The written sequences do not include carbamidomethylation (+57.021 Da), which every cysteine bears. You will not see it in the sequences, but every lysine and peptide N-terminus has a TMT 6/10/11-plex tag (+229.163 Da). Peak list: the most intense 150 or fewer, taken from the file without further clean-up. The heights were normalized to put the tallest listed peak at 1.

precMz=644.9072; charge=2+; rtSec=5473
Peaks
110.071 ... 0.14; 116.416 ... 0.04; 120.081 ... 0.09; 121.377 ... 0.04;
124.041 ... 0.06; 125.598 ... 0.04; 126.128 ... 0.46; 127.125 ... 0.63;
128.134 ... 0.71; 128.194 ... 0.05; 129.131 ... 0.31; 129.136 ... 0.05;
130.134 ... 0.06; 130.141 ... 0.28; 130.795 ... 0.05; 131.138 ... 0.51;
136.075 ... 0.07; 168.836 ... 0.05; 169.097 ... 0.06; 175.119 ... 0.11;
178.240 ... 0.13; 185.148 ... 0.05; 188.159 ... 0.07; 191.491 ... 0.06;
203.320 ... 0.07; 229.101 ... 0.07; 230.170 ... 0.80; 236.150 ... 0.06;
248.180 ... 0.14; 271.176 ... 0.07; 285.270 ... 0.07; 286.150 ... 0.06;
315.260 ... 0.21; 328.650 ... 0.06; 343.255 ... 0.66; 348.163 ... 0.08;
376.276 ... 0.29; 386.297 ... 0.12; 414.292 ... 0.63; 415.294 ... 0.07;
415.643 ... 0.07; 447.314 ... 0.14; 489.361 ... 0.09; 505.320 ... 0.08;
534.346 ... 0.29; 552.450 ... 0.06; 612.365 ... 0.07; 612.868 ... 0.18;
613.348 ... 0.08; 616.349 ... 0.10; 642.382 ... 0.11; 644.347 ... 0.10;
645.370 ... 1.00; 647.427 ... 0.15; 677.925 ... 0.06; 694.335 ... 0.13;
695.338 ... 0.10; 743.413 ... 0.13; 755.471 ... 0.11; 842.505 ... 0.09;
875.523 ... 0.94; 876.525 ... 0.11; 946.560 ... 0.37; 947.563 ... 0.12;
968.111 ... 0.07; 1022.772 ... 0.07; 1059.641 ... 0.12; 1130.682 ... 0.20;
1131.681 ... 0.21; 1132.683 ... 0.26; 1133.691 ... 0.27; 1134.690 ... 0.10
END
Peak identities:
  376.276 y1
  447.314 y2
  534.346 y3
  647.427 y4
  875.523 y6
  946.560 y7
  343.255 b1
  414.292 b2
  642.382 b4
  755.471 b5
  842.505 b6
  315.260 a1
  386.297 a2
  169.097 int. AP
  229.101 int. PM
  230.170 tag ion
  126.128 reporter
  127.125 reporter
  128.134 reporter
  129.131 reporter
  129.136 reporter
  130.134 reporter
  130.141 reporter
  131.138 reporter
  415.294 b2 isotope
  876.525 y6 isotope
  947.563 y7 isotope
Hits:
  LAPMLSAK (near certain, 99%)
Chemical formula: C53[13C]8H107N11[15N]2O14S
Monoisotopic mass: 1287.7990 Da
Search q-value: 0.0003
Organism: Felis catus
Order not fixed by the main ion series: P3-M4

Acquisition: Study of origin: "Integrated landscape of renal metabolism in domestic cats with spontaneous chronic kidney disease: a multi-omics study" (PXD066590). Sample from Felis catus. Digestion: trypsin. Recorded on Orbitrap Fusion Lumos.